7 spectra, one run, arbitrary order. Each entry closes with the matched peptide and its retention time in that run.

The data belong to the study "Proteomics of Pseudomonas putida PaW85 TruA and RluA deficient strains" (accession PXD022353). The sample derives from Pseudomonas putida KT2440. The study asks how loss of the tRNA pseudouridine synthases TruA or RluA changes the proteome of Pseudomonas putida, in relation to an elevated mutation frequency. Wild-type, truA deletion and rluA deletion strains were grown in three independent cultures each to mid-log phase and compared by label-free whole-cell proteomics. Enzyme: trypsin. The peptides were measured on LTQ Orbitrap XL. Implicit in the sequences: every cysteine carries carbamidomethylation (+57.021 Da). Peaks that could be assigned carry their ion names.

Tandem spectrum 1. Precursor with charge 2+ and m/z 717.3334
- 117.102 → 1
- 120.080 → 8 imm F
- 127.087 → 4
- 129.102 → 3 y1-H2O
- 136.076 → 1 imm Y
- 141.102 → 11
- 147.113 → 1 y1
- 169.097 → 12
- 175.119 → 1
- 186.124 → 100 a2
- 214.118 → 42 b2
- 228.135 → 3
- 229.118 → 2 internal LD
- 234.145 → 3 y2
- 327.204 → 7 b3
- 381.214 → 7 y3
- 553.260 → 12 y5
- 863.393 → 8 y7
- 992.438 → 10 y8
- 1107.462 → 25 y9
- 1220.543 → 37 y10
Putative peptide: NVLDEFYGDFSK
Reliability: very high
Elution time: 203.0 minutes

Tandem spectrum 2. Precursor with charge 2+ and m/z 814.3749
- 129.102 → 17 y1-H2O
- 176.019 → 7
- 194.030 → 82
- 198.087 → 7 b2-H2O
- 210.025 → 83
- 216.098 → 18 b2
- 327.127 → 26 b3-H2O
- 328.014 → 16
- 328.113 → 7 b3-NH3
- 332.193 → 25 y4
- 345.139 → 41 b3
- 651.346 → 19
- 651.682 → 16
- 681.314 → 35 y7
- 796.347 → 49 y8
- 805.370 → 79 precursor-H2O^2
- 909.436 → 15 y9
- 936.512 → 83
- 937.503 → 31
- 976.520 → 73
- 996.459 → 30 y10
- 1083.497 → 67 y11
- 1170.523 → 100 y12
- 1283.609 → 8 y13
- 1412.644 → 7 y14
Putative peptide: QSELSSSLDGYEGGAK
Reliability: very high
Elution time: 107.7 minutes

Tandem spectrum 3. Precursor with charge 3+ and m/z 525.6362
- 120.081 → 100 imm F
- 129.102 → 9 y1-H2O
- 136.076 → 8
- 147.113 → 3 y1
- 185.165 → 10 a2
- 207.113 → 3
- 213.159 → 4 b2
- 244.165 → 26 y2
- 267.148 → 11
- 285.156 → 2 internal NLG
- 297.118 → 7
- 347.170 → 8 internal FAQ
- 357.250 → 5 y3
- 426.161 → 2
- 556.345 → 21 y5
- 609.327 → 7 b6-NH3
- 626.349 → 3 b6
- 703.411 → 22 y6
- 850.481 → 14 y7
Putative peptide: VLENLGVFFAQLPK
Reliability: very high
Elution time: 242.3 minutes

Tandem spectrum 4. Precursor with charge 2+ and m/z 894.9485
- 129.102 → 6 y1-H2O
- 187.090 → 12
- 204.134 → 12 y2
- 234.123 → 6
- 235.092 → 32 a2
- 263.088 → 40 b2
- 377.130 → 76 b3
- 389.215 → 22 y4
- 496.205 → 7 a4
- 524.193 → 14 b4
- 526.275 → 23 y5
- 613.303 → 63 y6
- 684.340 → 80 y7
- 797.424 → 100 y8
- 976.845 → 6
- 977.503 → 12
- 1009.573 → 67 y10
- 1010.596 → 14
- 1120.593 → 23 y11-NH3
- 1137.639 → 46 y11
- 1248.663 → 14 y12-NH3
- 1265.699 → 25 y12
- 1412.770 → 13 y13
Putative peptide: MMNFQQLVLASHNAGK
Reliability: very high
Elution time: 171.1 minutes

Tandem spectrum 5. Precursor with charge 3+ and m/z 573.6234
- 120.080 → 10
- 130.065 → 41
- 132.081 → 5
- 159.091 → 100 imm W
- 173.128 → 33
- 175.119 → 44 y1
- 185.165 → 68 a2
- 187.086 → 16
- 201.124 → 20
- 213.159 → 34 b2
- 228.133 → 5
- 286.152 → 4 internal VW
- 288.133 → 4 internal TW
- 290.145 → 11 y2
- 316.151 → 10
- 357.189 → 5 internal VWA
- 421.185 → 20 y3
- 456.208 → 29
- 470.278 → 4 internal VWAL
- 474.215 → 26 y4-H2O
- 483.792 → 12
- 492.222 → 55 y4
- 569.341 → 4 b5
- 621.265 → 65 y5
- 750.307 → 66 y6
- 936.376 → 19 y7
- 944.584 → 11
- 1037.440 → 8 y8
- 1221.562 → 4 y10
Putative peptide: LVVWALTWEEAMDR
Reliability: very high
Elution time: 245.0 minutes

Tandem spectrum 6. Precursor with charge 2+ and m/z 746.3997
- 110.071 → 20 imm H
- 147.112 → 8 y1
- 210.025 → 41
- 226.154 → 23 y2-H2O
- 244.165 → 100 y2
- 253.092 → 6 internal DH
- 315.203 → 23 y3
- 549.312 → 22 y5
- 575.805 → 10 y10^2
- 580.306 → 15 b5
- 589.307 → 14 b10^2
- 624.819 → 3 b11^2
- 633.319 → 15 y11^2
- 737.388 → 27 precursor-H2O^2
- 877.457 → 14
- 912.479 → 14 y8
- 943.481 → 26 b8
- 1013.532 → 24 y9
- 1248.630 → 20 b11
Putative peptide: LLDHTTVYPHAPK
Reliability: very high
Elution time: 71.5 minutes

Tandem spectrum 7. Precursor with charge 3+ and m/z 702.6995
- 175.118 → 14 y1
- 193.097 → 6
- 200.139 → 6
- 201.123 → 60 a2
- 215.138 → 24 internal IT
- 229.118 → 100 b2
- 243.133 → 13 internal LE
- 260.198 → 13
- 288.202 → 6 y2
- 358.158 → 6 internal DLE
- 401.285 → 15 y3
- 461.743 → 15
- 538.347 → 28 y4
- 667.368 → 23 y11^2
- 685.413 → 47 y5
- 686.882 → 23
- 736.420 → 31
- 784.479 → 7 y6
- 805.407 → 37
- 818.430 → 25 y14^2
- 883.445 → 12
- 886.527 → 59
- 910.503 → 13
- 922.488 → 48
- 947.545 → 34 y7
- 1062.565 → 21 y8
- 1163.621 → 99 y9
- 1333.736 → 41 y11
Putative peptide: IDLESSQGITDYVFHLLR
Reliability: very high
Elution time: 256.5 minutes